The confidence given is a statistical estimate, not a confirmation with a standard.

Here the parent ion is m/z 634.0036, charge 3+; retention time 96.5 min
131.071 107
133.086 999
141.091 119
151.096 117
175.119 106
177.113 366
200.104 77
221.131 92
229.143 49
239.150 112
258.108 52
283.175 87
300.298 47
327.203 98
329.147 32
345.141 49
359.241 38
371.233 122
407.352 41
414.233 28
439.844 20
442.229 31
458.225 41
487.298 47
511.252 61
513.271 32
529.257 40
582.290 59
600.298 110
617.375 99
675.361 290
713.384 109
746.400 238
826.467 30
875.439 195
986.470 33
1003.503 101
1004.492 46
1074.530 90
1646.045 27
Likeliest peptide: ISAADIAAIAQEAGMQAIR
Assignment confidence: high, 98%
PTMs: none
Theoretical neutral mass: 1898.9884 Da
Mass error: +0.3 ppm
Cleavages seen: 10 of 18
From protein: 26S protease regulatory subunit 6B, putative (PF3D7_0413600, Q8I1V1)
Measured neutral mass: 1898.989 Da
Order not shown by the fragments: I1-D5, I6-A8, G14-M15, A17-I18
Ions assigned: y1+ 175.119; int. AAD 258.108; int. AAIA 327.203; int. AQE 329.147; int. SAAD 345.141; y3+ 359.241; int. IAQE 442.229; b5+ 458.225; y4+ 487.298; y10-NH3++ 529.257; y6+ 675.361; b8+ 713.384; y7+ 746.400; b9+ 826.467; y8+ 875.439; y9-NH3+ 986.470; y9+ 1003.503; y10+ 1074.530

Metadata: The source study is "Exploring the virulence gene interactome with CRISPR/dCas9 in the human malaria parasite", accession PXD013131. Source species: Plasmodium falciparum 3D7. Sample details: strain: 3D7. Protease for the digest: trypsin. The peptide ions were fragmented by HCD; the mass spectrometer was Q Exactive HF-X.